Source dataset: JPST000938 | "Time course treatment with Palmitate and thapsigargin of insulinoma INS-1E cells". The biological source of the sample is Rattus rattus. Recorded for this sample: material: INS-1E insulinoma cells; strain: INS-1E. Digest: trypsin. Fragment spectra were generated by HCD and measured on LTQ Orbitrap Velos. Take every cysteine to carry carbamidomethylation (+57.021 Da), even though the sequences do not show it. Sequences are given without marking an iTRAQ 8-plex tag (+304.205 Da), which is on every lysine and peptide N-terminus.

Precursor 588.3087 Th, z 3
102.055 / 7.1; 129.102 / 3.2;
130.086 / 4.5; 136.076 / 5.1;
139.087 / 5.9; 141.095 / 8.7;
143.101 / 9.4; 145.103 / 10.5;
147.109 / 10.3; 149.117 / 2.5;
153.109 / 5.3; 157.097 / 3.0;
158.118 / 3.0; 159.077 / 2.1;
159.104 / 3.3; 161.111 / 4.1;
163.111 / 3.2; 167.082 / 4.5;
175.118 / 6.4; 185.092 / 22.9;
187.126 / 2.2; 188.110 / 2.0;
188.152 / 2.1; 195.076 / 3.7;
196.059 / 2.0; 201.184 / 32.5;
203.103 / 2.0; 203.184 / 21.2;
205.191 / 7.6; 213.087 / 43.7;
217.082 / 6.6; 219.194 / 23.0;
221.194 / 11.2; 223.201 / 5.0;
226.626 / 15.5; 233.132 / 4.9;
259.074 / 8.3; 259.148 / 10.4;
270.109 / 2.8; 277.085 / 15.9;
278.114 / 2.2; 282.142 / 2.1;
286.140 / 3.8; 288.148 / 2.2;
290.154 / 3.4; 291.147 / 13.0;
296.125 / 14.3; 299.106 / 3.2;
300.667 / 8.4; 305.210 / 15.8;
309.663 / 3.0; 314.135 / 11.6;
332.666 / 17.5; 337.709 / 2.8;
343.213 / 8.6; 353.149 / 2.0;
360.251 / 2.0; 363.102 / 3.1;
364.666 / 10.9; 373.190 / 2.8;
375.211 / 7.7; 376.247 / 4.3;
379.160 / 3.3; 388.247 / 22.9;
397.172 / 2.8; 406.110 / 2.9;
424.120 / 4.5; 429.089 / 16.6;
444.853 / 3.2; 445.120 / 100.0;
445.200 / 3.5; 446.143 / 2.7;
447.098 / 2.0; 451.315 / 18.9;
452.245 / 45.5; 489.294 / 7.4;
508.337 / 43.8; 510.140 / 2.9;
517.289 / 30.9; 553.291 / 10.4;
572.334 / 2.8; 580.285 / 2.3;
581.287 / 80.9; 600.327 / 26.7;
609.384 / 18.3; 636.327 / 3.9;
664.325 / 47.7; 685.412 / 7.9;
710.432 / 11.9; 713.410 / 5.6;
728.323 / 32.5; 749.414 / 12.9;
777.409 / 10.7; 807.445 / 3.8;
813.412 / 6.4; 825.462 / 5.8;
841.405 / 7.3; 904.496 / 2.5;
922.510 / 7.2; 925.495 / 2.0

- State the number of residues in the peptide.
  A total of 10 residues.

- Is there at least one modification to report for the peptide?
  Yes, the peptide is modified: oxidation on M1 and oxidation on M3.

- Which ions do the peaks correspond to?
  m/z 102.055: imm(E)
m/z 296.125: internal PDT-18
m/z 305.210: tag ion
m/z 314.135: internal PDT
m/z 451.315: y1
m/z 452.245: b1
m/z 508.337: y2
m/z 517.289: b2-64
m/z 553.291: a2
m/z 581.287: b2
m/z 609.384: y3
m/z 664.325: b3-64
m/z 710.432: y4
m/z 728.323: b3
m/z 777.409: b4-64
m/z 807.445: y5-18
m/z 813.412: a4
m/z 825.462: y5
m/z 841.405: b4
m/z 904.496: y6-18
m/z 922.510: y6

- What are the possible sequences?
  M(ox)EM(ox)LPDTTGK
Match probability: 99%
Alternatives: none close

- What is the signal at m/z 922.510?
  The ion at m/z 922.510 is y6, corresponding to the last 6 residues (PDTTGK), charge 1+.

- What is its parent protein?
  Synaptopodin-2 (Synpo2, D4A702, Rattus norvegicus), residues 477 to 486 (not unique: other genes encoding it, 1).